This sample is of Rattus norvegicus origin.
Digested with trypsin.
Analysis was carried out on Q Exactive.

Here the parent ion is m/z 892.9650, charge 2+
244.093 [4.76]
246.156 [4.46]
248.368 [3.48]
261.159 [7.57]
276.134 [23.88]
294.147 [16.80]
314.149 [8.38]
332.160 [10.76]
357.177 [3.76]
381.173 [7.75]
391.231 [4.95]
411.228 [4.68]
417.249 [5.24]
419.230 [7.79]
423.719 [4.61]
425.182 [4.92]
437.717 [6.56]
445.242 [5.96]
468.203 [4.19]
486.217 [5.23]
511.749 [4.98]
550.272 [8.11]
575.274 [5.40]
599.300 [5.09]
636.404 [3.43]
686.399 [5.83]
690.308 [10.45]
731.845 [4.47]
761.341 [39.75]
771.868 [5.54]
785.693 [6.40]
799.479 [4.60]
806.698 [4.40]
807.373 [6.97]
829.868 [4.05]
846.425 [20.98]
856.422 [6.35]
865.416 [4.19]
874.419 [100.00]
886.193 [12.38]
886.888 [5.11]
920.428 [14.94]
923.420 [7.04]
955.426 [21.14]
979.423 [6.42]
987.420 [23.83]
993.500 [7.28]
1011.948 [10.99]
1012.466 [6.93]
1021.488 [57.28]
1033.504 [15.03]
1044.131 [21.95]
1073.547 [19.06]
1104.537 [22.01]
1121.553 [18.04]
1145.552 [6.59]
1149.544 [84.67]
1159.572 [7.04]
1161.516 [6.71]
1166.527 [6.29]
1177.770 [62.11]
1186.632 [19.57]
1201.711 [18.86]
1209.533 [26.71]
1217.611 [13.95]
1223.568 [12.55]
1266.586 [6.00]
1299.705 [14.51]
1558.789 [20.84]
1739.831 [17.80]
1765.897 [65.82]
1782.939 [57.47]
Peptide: ENIEIIC(+57.02)NLQQAIAR
Assignment confidence: 90%
Alternative assignments: nothing close
Elemental formula: C75H129N23O25S | Monoisotopic mass: 1783.9251 Da | Explained intensity: 8% | Bond coverage: 8 of 14 | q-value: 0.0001 | Observed mass: 1783.915 Da
Labelled peaks: {"246.156": "y2", "686.399": "y6", "799.479": "y7", "1073.547": "y9", "1186.632": "y10", "1299.705": "y11", "244.093": "b2", "357.177": "b3", "486.217": "b4", "599.300": "b5", "468.203": "b4-H2O"}
Likely interfering peptide: FRC(+57.02)PEALFQPSFLGM(+15.99)ESC(+57.02)GIHETTFNSIM(+15.99)K, charge 4, m/z 892.40; its peaks: y2 294.147, b6 761.341, y7 856.422, b7 874.419, b8 1021.488, b9 1149.544, y10 1223.568